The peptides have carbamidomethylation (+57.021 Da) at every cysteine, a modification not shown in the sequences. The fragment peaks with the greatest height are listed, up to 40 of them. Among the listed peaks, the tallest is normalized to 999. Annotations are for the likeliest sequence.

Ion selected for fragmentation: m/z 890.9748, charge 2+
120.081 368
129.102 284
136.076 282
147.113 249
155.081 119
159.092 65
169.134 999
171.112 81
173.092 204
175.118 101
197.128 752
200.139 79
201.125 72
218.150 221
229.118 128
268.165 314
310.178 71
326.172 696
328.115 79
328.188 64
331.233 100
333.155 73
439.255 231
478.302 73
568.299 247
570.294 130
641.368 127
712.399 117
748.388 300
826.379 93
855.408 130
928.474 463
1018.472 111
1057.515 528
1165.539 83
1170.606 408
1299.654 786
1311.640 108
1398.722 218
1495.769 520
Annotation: [(147.113, "y1 +K"), (218.150, "y2 +A"), (331.233, "y3 +I"), (478.302, "y4 +F"), (641.368, "y5 +Y"), (712.399, "y6 +A"), (928.474, "y8 +SE"), (1057.515, "y9 +E"), (1170.606, "y10 +L"), (1299.654, "y11 +E"), (1398.722, "y12 +V"), (1495.769, "y13 +P"), (748.388, "y13²⁺"), (173.092, "b2 +AT"), (129.102, "y1-H2O"), (200.139, "y2-H2O"), (201.125, "y2-NH3"), (155.081, "b2-H2O"), (268.165, "b3-H2O"), (169.134, "int PV-CO"), (197.128, "int PV"), (229.118, "int VE"), (326.172, "int PVE"), (439.255, "int IPVE"), (568.299, "int PVELE"), (120.081, "immonium F"), (136.076, "immonium Y")]
Leading candidate: ATIPVELESEAYFIAK
Posterior probability: 99%
Calculated monoisotopic mass: 1779.9295 Da
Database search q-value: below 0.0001
Taxon: Solanum lycopersicum
Order not shown by the fragments: A1-T2, S9-E10

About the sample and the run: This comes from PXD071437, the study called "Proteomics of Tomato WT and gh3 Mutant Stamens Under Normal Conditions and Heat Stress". Species of origin: Solanum lycopersicum. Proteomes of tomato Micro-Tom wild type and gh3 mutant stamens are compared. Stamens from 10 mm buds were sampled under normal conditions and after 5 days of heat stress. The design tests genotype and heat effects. Conditions of this sample: strain: Micro-Tom; material: stamens from 10 mm floral buds. The digest was prepared with trypsin. Instrument: Q Exactive.